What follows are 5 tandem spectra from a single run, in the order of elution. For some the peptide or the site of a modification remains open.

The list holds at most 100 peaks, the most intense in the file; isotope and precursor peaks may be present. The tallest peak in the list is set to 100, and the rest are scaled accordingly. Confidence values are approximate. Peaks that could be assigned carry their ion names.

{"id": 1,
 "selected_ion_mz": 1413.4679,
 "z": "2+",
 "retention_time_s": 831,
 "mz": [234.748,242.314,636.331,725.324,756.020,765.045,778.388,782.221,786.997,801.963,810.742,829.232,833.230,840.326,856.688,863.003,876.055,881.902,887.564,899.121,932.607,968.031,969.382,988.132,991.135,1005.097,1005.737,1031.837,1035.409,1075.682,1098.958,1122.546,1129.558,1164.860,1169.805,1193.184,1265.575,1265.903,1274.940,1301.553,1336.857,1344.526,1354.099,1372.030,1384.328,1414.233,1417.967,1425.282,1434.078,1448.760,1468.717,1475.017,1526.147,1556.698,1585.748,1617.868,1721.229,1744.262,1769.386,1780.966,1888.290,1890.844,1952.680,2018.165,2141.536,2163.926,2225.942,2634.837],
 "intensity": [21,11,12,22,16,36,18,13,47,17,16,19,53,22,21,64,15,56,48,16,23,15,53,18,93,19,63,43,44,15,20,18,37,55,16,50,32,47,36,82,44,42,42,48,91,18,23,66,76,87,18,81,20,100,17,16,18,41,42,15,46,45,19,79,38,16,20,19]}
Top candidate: no confident match

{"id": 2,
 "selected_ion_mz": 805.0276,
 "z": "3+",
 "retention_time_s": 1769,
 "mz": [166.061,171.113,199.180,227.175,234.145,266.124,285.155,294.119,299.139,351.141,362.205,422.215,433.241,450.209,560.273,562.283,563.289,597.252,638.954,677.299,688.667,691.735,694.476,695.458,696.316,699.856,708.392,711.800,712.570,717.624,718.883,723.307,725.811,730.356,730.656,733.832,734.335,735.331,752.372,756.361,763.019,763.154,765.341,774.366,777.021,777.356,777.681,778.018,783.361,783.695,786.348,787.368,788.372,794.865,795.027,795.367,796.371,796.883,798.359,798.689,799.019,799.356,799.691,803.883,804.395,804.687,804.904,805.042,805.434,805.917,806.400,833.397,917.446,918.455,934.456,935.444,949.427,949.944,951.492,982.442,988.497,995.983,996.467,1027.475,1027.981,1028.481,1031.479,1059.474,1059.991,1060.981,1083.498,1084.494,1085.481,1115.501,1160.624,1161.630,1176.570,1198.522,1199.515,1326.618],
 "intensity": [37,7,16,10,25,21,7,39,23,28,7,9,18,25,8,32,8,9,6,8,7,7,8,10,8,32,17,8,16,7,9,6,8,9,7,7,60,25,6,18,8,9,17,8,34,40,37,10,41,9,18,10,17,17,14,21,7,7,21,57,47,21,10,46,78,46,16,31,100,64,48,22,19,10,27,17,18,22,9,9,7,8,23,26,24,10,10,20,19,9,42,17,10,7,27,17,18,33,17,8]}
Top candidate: no confident match

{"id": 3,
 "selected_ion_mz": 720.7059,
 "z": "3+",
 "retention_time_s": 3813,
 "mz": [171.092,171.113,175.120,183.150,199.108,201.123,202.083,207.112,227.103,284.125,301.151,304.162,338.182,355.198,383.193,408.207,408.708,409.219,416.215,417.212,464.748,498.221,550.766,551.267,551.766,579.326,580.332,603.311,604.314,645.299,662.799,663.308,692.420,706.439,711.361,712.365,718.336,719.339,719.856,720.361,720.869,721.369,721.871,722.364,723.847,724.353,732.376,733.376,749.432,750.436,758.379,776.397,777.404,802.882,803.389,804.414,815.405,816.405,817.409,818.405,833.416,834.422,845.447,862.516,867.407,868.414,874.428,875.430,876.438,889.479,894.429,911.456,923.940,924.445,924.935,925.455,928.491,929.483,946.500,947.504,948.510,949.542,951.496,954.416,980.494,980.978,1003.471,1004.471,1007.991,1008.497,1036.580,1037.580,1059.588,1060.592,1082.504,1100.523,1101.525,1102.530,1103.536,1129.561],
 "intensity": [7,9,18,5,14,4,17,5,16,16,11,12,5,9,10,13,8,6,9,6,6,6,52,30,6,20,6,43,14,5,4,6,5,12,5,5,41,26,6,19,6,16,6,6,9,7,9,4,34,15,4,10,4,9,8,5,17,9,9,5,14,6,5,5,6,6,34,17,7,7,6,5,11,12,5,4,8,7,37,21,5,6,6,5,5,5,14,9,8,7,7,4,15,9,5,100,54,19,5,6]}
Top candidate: unidentified

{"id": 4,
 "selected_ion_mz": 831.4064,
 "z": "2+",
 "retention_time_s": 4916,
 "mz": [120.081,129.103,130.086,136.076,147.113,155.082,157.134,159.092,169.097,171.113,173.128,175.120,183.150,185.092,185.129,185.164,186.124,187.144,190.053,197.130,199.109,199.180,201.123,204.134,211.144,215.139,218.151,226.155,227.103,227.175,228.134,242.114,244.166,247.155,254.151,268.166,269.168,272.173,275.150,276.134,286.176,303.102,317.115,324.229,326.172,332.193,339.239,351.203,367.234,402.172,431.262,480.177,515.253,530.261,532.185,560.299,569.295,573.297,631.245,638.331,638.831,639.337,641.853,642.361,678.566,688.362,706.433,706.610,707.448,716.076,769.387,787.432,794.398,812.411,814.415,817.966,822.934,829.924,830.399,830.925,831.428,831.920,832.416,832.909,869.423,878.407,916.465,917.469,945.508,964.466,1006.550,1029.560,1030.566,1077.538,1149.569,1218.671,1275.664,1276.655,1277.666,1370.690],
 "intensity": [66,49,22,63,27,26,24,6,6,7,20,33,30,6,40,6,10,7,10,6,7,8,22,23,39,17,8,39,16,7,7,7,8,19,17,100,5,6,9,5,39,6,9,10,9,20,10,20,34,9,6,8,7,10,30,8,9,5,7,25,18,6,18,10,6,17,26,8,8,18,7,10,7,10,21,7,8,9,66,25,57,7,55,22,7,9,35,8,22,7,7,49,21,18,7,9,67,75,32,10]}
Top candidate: unassigned

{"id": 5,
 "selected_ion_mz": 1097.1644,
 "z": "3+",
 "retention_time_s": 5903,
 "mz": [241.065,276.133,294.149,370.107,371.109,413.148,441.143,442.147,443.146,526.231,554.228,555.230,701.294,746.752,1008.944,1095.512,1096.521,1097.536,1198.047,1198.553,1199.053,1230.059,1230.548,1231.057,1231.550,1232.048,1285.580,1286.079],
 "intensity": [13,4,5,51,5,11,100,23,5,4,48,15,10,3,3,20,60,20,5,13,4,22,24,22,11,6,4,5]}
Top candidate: no reliable match

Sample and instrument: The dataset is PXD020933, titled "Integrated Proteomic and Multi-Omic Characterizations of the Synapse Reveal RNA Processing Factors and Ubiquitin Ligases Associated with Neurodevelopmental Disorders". Species listed for the study: Homo sapiens and Mus musculus. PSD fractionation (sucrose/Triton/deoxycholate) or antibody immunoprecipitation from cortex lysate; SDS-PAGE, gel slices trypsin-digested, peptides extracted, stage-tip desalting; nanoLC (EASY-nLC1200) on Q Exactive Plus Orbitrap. Protein digestion was performed with trypsin. For these spectra the fragmentation method was HCD.